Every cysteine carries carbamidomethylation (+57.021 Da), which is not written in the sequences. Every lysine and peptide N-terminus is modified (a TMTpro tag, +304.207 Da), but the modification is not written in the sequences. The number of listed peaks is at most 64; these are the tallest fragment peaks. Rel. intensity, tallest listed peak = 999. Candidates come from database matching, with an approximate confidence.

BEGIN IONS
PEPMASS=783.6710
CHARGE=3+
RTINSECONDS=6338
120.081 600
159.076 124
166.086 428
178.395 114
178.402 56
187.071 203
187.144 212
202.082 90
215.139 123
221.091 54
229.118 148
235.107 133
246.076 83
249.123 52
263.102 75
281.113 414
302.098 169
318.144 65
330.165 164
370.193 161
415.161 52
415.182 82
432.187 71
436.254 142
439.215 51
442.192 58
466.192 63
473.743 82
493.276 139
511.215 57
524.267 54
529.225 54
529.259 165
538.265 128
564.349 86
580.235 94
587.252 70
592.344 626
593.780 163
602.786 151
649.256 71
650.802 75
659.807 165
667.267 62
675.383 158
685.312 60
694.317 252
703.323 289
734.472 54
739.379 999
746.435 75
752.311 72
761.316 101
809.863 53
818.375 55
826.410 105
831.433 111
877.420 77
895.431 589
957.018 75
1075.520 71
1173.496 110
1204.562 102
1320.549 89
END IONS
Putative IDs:
* MGVM(ox)SS(ph)PTENSFTLDADF: 98%
Modified residues: oxidation on M4 and phosphorylation on S6
Elemental formula: C91[13C]7H151N20[15N]2O38PS2
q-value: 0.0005
Protein's organism: Homo sapiens
Precursor neutral mass: 2347.991 Da
Peak identities: 120.081 immonium F; 159.076 internal-DA-CO; 166.086 y1; 187.071 internal-DA; 187.144 internal-TL-CO; 202.082 internal-NS; 215.139 internal-TL; 229.118 internal-LD; 235.107 internal-SF; 249.123 internal-FT; 263.102 y2-H2O; 281.113 y2; 302.098 internal-DAD; 330.165 internal-TLD; 415.182 internal-LDAD; 436.254 b1; 442.192 internal-PTEN; 493.276 b2; 529.225 internal-PTENS; 564.349 a3; 592.344 b3; 675.383 b4-CH4SO; 739.379 b4; 826.410 b5; 895.431 b6-H3PO4; 1173.496 b8-H2O; 1320.549 b9

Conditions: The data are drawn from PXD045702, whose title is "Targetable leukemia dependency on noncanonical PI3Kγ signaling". Origin (species): Homo sapiens. Urea lysis, reduction/alkylation, LysC/trypsin digestion, TMTpro-18plex labelling, Fe-NTA phosphopeptide enrichment (mini-phos), StageTip desalting; nanoLC on Accucore C18 column, Orbitrap Fusion Lumos with FAIMSpro, high-resolution MS2. Conditions of this sample: extract: phosphopeptide enrichment (Fe-NTA). Digest: trypsin. Precursors were fragmented using HCD; instrument: Orbitrap Fusion Lumos.